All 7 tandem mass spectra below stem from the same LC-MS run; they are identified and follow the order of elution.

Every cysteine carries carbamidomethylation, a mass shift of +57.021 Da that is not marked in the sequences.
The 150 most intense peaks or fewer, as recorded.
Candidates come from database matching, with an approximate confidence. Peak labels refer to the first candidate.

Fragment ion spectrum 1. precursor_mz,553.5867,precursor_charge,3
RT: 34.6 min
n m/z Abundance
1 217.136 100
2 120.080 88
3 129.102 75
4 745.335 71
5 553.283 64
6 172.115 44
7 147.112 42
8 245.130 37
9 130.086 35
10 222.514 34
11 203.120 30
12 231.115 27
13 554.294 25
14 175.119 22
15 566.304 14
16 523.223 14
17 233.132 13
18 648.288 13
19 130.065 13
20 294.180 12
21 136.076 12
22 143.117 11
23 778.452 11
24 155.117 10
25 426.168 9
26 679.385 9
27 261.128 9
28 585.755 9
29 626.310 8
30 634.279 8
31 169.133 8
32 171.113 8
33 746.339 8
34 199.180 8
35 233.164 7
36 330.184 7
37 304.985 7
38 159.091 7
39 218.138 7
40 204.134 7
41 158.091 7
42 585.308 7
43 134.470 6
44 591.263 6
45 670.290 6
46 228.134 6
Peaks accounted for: 217.136 a2, 120.080 imm. F, 745.335 y8, 245.130 b2, 175.119 y1, 523.223 int. PSGSGH, 648.288 y7, 585.755 y13(2+), 634.279 y14(2+), 746.339 y8 iso1, 218.138 a2 iso1, 158.091 y1-NH3, 591.263 y6
Potential peptides: {"MIFPSGSGHPGAAGGCR": "90%"}
Theoretical neutral mass: 1657.7453 Da; Protein's organism: Mus musculus
Probable second peptide in the scan: VMVVLGPHAGK, 2+, precursor 554.32. Ions: 147.112 y1, 204.134 y2, 231.115 b2, 330.184 b3, 566.304 y6, 679.385 y7, 778.452 y8

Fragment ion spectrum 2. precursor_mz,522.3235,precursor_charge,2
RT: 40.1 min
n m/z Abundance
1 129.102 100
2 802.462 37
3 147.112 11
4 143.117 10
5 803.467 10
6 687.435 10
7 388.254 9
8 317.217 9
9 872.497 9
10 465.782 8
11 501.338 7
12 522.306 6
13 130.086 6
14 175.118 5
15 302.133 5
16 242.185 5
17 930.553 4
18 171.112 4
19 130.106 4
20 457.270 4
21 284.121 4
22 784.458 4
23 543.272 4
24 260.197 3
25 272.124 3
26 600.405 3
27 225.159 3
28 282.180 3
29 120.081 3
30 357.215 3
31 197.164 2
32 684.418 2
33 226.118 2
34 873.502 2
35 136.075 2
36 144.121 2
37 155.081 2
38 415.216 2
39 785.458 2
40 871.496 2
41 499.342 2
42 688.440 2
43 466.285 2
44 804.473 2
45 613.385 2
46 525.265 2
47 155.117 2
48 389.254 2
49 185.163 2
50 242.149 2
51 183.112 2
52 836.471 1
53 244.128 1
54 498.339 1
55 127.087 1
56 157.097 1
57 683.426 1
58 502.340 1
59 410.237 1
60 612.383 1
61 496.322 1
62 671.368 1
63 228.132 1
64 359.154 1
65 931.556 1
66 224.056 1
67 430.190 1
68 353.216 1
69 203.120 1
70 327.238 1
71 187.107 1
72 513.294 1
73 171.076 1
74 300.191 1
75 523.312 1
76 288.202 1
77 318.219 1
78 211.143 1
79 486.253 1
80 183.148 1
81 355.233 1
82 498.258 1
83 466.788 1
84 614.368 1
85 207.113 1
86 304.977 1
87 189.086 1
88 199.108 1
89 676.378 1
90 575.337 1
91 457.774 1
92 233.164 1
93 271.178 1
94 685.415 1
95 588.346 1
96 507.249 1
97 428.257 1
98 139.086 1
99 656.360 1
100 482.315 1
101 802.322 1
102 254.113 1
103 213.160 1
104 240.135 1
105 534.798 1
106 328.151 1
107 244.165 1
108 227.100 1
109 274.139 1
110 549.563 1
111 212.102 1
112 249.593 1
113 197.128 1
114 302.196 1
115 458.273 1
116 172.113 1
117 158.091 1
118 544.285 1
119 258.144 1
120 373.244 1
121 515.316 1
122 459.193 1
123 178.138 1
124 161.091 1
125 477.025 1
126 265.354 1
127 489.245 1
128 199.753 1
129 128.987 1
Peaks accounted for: 129.102 y1-H2O, 802.462 y8, 147.112 y1, 803.467 y8 iso1, 687.435 y7, 388.254 y4, 317.217 y3, 465.782 y9(2+), 501.338 y5, 130.086 y1-NH3, 302.133 int. DSV, 242.185 b2, 930.553 y9, 130.106 y1-H2O iso1, 457.270 y9-NH3(2+), 284.121 int. DSV-H2O, 784.458 b8, 260.197 y2, 600.405 y6, 225.159 b2-NH3, 357.215 b3, 415.216 int. DSVL, 785.458 b8 iso1, 688.440 y7 iso1, 466.285 y9(2+) iso1, 804.473 y8 iso2, 389.254 y4 iso1, 185.163 int. VL-CO, 242.149 int. LAG, 244.128 int. KD, 502.340 y5 iso1, 931.556 y9 iso1, 187.107 int. SV, 300.191 y3-NH3, 318.219 y3 iso1, 355.233 int. LAGL, 466.788 y9(2+) iso2, 457.774 y9-NH3(2+) iso1, 213.160 int. VL, 458.273 y9-NH3(2+) iso2
Potential peptides: {"LKDSVLAGLK": "99%"}
Theoretical neutral mass: 1042.6386 Da; Protein's organism: Mus musculus
Probable second peptide in the scan: AVSTANPLLR, 2+, precursor 521.30. Ions: 171.112 b2, 175.118 y1, 258.144 b3, 288.202 y2, 498.339 y4, 612.383 y5, 871.496 y8

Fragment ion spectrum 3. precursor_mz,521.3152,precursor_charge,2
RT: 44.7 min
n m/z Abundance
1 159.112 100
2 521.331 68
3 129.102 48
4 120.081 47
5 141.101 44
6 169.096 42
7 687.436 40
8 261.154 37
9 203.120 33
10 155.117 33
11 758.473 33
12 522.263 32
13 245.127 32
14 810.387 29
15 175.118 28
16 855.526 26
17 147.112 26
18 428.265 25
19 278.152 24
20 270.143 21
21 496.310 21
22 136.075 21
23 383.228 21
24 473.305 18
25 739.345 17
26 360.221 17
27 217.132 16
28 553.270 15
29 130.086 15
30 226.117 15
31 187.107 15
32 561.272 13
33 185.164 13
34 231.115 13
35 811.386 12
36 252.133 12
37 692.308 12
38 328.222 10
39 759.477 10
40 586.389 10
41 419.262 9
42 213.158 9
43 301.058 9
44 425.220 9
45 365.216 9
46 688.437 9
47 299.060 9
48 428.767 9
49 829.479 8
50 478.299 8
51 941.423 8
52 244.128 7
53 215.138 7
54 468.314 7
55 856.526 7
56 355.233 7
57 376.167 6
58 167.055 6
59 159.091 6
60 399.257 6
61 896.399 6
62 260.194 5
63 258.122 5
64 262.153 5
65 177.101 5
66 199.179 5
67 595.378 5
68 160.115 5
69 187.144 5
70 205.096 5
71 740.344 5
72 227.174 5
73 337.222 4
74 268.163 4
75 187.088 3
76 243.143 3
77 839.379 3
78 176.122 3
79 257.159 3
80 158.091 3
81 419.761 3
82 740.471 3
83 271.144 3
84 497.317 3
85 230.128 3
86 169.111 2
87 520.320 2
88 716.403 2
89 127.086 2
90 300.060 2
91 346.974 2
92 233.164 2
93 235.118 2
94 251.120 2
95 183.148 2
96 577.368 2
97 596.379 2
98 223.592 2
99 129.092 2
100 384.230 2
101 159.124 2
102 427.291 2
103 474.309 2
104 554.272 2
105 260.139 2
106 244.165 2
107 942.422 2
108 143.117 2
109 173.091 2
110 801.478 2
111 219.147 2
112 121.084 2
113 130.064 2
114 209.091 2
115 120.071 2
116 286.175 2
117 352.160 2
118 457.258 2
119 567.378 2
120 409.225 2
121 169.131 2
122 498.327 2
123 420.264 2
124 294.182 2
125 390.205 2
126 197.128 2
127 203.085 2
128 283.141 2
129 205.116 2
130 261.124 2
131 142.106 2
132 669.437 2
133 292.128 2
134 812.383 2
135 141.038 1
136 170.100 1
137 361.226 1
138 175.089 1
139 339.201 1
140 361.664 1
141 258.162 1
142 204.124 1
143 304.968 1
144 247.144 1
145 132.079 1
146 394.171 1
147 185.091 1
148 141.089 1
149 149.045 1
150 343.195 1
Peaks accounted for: 159.112 a2, 129.102 y1-H2O, 169.096 b2-H2O, 687.436 y6, 261.154 y2, 758.473 y7, 855.526 y8, 147.112 y1, 428.265 y8(2+), 270.143 int. PAT, 496.310 int. PATLL, 383.228 int. PATL, 473.305 y4, 360.221 y3, 130.086 y1-NH3, 187.107 b2, 252.133 int. PAT-H2O, 328.222 int. TLL, 759.477 y7 iso1, 586.389 y5, 419.262 y8-H2O(2+), 688.437 y6 iso1, 428.767 y8(2+) iso1, 244.128 y2-NH3, 856.526 y8 iso1, 399.257 int. ATLL, 595.378 int. PATLLV, 160.115 a2 iso1, 268.163 int. VPA, 243.143 y2-H2O, 419.761 y8-H2O(2+) iso1, 271.144 int. PAT iso1, 497.317 int. PATLL iso1, 596.379 int. PATLLV iso1, 384.230 int. PATL iso1, 427.291 int. TLLV, 474.309 y4 iso1, 286.175 int. ATL, 420.264 y8-H2O(2+) iso2, 170.100 b2-H2O iso1, 361.226 y3 iso1, 343.195 y3-NH3
Potential peptides: {"SVPATLLVNK": "99%"}
Theoretical neutral mass: 1040.6230 Da; Protein's organism: Mus musculus
Probable second peptide in the scan: VMAWYQSR, 2+, precursor 520.75. Ions: 175.118 y1, 231.115 b2, 390.205 y3, 553.270 y4, 739.345 y5, 810.387 y6, 941.423 y7

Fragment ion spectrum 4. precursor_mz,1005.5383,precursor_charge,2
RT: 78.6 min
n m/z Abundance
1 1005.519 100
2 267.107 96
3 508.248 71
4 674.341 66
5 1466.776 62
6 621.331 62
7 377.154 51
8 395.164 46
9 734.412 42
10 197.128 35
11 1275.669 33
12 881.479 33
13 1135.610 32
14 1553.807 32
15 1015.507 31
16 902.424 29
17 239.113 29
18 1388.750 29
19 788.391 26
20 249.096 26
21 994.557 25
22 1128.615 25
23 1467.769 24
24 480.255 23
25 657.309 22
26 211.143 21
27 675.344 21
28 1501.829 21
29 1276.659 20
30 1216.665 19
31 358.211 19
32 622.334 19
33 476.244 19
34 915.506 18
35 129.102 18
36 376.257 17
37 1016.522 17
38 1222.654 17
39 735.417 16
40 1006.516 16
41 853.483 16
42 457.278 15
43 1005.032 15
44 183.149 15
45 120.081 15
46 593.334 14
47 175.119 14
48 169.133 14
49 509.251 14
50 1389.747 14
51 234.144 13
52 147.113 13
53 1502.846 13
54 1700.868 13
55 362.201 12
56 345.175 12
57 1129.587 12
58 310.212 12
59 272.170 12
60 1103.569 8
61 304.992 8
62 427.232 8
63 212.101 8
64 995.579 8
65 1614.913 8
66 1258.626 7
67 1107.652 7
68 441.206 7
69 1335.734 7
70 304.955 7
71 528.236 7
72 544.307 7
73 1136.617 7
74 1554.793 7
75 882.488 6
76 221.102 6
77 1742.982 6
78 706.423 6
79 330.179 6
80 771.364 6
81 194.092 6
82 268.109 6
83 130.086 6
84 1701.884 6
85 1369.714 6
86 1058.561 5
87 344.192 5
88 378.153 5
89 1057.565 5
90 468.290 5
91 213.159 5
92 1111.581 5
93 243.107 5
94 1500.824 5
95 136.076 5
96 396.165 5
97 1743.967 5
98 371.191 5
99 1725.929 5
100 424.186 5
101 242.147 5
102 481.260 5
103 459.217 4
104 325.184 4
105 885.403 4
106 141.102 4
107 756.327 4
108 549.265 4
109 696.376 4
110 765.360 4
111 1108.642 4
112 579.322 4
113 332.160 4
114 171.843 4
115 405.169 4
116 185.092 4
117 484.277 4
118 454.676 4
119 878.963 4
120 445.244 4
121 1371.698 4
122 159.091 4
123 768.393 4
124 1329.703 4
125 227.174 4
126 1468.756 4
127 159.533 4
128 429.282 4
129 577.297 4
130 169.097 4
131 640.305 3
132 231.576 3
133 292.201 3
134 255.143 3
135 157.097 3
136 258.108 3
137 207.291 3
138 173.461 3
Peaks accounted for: 1466.776 y13, 197.128 b2, 1135.610 y10, 1553.807 y14, 1467.769 y13 iso1, 1222.654 y11, 457.278 b4, 120.081 imm. F, 175.119 y1, 169.133 a2, 1700.868 y15, 310.212 b3, 272.170 y2, 544.307 b5, 1136.617 y10 iso1, 1701.884 y15 iso1, 1369.714 y12, 468.290 y4, 696.376 y6, 768.393 y14-H2O(2+), 429.282 a4, 292.201 b3-H2O, 255.143 y2-NH3
Potential peptides: {"VPLFSPFSPTLQNNPVPR": "99%"}
Theoretical neutral mass: 2009.0734 Da; Protein's organism: Mus musculus
Probable second peptide in the scan: HEQILLFLLNNPTNQSK, 2+, precursor 1005.04. Ions: 147.113 y1, 234.144 y2, 267.107 b2, 362.201 y3, 395.164 b3, 476.244 y4, 508.248 b4, 621.331 b5, 674.341 y6, 734.412 b6, 788.391 y7, 881.479 b7, 902.424 y8, 1015.507 y9, 1107.652 b9, 1275.669 y11, 1335.734 b11, 1388.750 y12, 1501.829 y13, 1614.913 y14, 1742.982 y15

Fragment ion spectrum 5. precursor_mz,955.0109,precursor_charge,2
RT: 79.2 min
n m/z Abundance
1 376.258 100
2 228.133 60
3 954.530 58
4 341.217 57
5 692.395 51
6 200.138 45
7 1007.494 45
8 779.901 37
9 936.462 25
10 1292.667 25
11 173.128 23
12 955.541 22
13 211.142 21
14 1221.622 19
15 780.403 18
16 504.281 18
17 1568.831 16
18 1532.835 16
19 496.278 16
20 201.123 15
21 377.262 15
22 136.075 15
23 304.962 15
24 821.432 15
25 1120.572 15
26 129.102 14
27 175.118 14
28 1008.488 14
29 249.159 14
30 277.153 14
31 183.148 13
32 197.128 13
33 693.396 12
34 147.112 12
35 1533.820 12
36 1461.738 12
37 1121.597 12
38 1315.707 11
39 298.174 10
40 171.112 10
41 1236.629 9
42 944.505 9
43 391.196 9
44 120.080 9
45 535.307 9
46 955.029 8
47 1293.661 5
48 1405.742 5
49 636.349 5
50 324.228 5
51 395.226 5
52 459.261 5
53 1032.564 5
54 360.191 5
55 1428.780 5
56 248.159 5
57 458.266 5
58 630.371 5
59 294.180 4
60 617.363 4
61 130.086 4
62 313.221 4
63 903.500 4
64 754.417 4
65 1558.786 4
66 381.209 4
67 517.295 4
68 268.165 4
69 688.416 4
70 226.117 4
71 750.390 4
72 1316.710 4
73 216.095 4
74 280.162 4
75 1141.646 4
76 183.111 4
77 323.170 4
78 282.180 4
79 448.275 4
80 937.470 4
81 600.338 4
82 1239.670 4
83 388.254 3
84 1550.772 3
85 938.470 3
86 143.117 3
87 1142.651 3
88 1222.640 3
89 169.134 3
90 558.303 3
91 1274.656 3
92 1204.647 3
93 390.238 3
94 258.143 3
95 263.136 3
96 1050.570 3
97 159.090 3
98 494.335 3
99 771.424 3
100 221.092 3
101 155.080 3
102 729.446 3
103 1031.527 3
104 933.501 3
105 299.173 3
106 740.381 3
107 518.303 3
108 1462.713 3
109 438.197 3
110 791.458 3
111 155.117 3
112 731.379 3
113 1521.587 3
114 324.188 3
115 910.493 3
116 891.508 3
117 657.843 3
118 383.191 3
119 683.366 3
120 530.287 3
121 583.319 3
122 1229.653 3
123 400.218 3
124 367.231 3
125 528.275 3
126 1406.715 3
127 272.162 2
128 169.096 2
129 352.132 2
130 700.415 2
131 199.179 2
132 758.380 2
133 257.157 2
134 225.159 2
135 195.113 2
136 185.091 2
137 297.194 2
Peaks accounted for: 228.133 b2, 341.217 b3, 200.138 a2, 1007.494 y10, 936.462 y9, 1292.667 y13, 173.128 int. SL-CO, 1221.622 y12, 504.281 b4, 1568.831 y15, 201.123 int. SL, 136.075 imm. Y, 821.432 y8, 1120.572 y11, 129.102 y1-H2O, 249.159 int. IY-CO, 277.153 int. IY, 147.112 y1, 1461.738 b14, 535.307 y5, 1293.661 y13 iso1, 1405.742 y14, 636.349 y6, 248.159 y2, 617.363 b5, 130.086 y1-NH3, 313.221 a3, 517.295 y5-H2O, 750.390 y7, 216.095 int. NT, 183.111 int. SL-H2O, 448.275 y4, 937.470 y9 iso1, 600.338 b5-NH3, 1550.772 y15-H2O, 938.470 y9 iso2, 1274.656 y13-H2O, 390.238 int. LIY, 771.424 b7-H2O, 324.188 b3-NH3
Potential peptides: {"NLIYLATIADANTSSLTK": "99%"}
Theoretical neutral mass: 1908.0204 Da

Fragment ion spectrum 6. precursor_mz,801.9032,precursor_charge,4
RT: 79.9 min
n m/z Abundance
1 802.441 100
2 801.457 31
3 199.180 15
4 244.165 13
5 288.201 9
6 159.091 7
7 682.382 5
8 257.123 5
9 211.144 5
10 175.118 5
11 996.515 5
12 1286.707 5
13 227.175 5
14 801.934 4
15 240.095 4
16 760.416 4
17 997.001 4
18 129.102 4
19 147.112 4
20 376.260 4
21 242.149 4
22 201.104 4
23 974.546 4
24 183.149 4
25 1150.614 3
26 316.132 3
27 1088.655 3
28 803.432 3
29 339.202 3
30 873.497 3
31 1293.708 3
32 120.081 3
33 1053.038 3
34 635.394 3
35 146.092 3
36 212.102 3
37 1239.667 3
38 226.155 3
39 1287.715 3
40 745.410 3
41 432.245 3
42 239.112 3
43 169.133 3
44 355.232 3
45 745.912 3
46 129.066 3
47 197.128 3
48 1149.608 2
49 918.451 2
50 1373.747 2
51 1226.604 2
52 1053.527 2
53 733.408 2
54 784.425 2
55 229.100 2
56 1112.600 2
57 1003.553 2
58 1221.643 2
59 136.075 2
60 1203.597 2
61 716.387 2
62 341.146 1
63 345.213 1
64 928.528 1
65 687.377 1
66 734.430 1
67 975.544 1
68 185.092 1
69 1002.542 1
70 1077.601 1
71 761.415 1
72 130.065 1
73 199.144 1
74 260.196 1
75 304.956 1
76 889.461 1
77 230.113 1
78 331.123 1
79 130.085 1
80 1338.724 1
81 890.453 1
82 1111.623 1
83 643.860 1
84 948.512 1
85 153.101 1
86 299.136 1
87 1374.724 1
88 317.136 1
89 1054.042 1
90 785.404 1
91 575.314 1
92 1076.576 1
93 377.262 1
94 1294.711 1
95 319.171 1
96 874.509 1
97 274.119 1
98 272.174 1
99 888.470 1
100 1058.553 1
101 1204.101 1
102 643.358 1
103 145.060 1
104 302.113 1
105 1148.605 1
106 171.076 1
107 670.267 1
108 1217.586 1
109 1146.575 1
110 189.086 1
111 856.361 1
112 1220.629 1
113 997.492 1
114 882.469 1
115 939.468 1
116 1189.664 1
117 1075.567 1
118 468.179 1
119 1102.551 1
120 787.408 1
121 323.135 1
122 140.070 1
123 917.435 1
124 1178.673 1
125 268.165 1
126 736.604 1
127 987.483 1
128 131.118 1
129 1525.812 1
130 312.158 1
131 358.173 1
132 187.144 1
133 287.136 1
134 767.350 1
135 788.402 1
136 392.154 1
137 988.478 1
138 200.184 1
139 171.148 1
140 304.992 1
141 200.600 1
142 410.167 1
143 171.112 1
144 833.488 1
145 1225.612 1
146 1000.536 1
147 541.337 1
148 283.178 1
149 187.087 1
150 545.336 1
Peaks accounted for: 199.180 a2, 244.165 y2, 159.091 imm. W, 996.515 y17(2+), 227.175 b2, 760.416 y7, 129.102 y1-H2O, 147.112 y1, 974.546 y9, 873.497 y8, 1053.038 y18(2+), 1239.667 y11, 226.155 y2-H2O, 432.245 y4, 355.232 b3, 1221.643 y11-H2O, 1203.597 y20(2+), 345.213 y3, 975.544 y9 iso1, 761.415 y7 iso1, 331.123 int. NDT, 130.085 y1-NH3, 1338.724 y12, 1111.623 y10, 1204.101 y20(2+) iso1, 939.468 y16(2+), 468.179 int. NDTH, 987.483 y17-H2O(2+), 358.173 int. QQT, 200.184 a2 iso1, 545.336 y5
Potential peptides: {"LLQQTSGADWLNDTHWVQHTITNLSTPK": "99%"}
Theoretical neutral mass: 3203.6000 Da

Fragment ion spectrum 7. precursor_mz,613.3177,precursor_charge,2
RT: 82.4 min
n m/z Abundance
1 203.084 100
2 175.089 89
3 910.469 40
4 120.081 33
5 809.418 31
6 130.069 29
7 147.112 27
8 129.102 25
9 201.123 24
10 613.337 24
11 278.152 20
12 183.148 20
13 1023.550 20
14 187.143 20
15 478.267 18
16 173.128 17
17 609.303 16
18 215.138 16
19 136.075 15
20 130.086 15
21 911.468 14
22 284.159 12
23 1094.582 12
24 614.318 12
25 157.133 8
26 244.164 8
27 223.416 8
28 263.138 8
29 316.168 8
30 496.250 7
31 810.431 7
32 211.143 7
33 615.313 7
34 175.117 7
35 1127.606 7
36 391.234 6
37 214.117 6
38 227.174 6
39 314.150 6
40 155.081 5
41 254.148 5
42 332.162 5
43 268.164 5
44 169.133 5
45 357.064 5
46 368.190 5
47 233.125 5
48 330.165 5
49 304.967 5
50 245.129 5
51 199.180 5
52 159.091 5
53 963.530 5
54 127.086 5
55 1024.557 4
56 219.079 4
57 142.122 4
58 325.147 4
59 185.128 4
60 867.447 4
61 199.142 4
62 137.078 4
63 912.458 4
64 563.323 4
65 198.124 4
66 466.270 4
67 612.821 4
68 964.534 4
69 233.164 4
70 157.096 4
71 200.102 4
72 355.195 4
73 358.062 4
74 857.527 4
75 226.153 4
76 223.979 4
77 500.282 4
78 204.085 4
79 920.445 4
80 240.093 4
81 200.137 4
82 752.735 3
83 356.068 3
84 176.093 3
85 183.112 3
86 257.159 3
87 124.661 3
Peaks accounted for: 203.084 b2, 175.089 a2, 910.469 y8, 809.418 y7, 147.112 y1, 129.102 y1-H2O, 201.123 int. SL, 278.152 y2, 1023.550 y9, 187.143 int. LT-CO, 478.267 y4, 173.128 int. SL-CO, 609.303 y5, 215.138 int. LT, 130.086 y1-NH3, 911.468 y8 iso1, 1094.582 y10, 157.133 int. AL-CO, 316.168 b3, 391.234 y3, 314.150 int. SLM-H2O, 332.162 int. SLM, 245.129 int. LM, 1024.557 y9 iso1, 219.079 int. MS, 185.128 int. AL, 204.085 b2 iso1, 176.093 a2 iso1, 183.112 int. SL-H2O
Potential peptides: {"MALTSLMSLMK": "99%"}
Theoretical neutral mass: 1224.6280 Da; Protein's organism: Mus musculus

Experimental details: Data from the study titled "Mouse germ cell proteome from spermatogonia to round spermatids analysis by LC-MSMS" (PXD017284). The sample derives from Mus musculus. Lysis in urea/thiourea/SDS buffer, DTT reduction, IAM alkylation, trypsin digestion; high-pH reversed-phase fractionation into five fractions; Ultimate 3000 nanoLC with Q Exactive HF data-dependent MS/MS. Conditions of this sample: material: male germ cells; fraction: fraction 5. Peptides were generated by digestion with trypsin. The spectra come from Q Exactive HF, and fragmentation was by HCD.